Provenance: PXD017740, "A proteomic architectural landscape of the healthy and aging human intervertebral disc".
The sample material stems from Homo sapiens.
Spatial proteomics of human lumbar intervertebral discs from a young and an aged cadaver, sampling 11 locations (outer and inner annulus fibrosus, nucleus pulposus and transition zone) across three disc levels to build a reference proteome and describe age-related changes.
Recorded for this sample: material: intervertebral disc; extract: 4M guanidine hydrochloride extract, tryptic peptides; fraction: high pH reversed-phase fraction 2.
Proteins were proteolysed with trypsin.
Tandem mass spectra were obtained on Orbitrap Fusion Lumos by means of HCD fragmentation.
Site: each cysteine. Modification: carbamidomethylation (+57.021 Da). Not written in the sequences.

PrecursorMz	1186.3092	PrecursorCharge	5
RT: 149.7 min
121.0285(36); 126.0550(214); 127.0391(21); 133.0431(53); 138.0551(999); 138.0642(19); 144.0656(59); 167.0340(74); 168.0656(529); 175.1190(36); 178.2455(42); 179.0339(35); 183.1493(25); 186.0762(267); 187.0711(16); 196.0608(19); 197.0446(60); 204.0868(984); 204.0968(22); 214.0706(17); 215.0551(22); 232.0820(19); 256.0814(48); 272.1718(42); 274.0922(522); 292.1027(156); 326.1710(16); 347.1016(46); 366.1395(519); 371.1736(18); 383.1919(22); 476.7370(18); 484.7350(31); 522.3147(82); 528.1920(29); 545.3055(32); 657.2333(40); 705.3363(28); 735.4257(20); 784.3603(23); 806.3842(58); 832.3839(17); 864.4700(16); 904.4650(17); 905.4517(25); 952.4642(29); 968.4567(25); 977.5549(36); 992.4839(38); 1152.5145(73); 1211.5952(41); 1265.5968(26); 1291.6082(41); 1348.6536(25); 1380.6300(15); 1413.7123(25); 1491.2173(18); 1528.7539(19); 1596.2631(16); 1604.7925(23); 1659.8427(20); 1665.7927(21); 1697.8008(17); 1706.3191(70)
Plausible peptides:
  INGTQICPNDLVAFHDFSSDLENVPHLR plus an N-glycan near 2718 Da; its composition is open, taking the precursor as the M+1 isotope peak (0.90)
Identified fragments: 175.1190 -> y_1, 522.3147 -> y_4, 735.4257 -> y_6, 864.4700 -> y_7, 977.5549 -> y_8, 1413.7123 -> y_12, 1665.7927 -> y_14, 1211.5952 -> y_21(2+), 1291.6082 -> y_22(2+), 1491.2173 -> y_26(2+), 138.0551 -> ox HexNAc fragment, 144.0656 -> ox HexNAc fragment, 168.0656 -> ox HexNAc-2H2O, 186.0762 -> ox HexNAc-H2O, 204.0868 -> ox HexNAc, 366.1395 -> ox HexHexNAc, 528.1920 -> ox Hex2HexNAc, 1604.7925 -> Y0(2+), 1706.3191 -> Y1(2+), 371.1736 -> internal-ICP, 133.0431 -> imm C(cam)